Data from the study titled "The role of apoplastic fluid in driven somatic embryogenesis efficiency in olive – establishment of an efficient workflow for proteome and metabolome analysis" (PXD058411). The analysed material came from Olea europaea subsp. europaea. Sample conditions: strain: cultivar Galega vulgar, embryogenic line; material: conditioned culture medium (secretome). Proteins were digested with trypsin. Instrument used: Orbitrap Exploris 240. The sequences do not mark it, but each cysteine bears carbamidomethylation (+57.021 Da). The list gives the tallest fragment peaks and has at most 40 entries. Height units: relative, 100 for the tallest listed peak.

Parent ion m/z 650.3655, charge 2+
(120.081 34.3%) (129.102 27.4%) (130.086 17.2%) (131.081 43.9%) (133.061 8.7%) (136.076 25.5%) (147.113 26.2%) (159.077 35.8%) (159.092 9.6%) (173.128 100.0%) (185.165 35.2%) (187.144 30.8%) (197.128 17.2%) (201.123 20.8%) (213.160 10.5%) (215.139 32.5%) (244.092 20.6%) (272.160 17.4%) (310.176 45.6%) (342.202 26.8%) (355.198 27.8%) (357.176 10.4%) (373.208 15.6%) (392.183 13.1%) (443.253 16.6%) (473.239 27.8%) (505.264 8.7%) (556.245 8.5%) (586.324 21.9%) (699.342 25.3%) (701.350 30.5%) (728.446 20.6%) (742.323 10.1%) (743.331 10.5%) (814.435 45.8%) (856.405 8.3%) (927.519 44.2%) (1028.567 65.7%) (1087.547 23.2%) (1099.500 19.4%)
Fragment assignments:
mz,ion
1028.567,y8
814.435,y6
310.176,y2
927.519,y7
131.081,a2
159.077,b2
215.139,IT internal
187.144,IT-CO internal
701.350,y5
355.198,b4-H2O
473.239,y3
129.102,y1-H2O
342.202,LLD internal
147.113,y1
136.076,Y immonium
586.324,y4
272.160,b3
130.086,y1-NH3
197.128,IT-H2O internal
443.253,TLLD internal
373.208,b4
392.183,DLY internal
505.264,LDLY internal
Candidate: SAITLLDLYYK
Confidence: near certain
PTMs: none; Theoretical neutral mass: 1298.7122 Da; Matched intensity: 64%; Organism: Olea europaea; Observed mass: 1298.716 Da; Order not shown by the fragments: S1-A2